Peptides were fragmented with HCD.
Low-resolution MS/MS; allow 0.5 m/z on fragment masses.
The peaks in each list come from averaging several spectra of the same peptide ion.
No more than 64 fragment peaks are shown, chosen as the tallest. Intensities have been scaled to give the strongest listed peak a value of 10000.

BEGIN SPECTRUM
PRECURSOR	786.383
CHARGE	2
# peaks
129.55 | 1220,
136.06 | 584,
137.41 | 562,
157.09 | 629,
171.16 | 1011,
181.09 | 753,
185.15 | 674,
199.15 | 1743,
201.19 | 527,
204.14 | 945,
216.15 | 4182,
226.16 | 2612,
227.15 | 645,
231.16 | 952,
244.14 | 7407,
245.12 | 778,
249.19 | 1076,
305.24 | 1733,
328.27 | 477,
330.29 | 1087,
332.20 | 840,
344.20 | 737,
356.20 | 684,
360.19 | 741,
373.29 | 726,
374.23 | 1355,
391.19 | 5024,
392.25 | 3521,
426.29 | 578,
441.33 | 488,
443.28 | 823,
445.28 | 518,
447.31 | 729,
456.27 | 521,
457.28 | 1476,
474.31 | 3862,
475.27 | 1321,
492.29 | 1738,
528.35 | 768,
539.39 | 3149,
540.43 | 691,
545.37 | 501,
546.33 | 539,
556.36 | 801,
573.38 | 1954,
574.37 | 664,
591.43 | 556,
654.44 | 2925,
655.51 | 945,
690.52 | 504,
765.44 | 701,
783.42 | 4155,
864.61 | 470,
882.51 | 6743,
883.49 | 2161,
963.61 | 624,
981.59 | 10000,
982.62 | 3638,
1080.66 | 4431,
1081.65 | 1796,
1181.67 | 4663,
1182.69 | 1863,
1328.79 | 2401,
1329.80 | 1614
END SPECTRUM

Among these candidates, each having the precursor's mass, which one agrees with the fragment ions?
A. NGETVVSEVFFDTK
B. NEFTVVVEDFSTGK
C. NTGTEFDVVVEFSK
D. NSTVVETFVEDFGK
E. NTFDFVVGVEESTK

B fits best. Series b and y, matched ions: 1 for A, 17 for B, 5 for C, 1 for D and 2 for E.

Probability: 99%
Explained peaks:
y2: 204.14
y3: 305.24
y5: 539.39
y6: 654.44
y7: 783.42
y8: 882.51
y9: 981.59
y10: 1080.66
y11: 1181.67
y12: 1328.79
b2: 244.14
b3: 391.19
b4: 492.29
b6: 690.52
y7-H2O: 765.44
y8-H2O: 864.61
y9-H2O: 963.61
b2-H2O: 226.16
b3-H2O: 373.29
b4-H2O: 474.31
b5-H2O: 573.38
a2: 216.15
b3-NH3 or y4-H2O: 374.23
y5 13C: 540.43
y6 13C: 655.51
y8 13C: 883.49
y9 13C: 982.62
y10 13C: 1081.65
y11 13C: 1182.69
y12 13C: 1329.80